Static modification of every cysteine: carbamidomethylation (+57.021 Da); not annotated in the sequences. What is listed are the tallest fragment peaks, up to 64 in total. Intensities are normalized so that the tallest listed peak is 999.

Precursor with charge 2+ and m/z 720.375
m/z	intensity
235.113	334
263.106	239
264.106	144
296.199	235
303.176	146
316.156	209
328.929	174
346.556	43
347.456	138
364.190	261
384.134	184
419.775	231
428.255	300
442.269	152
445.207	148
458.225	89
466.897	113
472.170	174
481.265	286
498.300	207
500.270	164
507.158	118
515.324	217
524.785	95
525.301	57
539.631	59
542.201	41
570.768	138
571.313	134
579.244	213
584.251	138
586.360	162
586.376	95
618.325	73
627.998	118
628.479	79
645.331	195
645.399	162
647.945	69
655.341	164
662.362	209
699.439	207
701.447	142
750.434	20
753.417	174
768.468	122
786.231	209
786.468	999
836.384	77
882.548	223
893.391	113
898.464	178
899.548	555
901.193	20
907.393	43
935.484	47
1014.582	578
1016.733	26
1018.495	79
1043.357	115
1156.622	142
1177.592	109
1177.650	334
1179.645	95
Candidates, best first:
* DFYDISIAVATPK, probability 99%
Modified residues: none
Chemical formula: C67H102N14O21
Monoisotopic mass: 1438.7344 Da
Share of listed intensity explained: 33%
Bonds covered: 7 of 12
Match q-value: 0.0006
Observed mass: 1438.735 Da
Residues whose order the peaks leave open: D1-F2, V9-K13
Labelled peaks:
786.47 y8
1014.58 y10
899.55 y9
1177.65 y11
263.11 b2
515.32 y5
498.30 y5-NH3
699.44 y7
586.36 y6
768.47 y8-H2O
836.38 b7-H2O

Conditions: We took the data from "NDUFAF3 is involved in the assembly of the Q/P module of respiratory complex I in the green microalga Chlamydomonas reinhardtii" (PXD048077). Sample origin: Chlamydomonas reinhardtii. The sample: material: purified mitochondria; extract: immunoprecipitation eluate. The proteins underwent trypsin digestion. Tandem mass spectra were obtained on Q Exactive.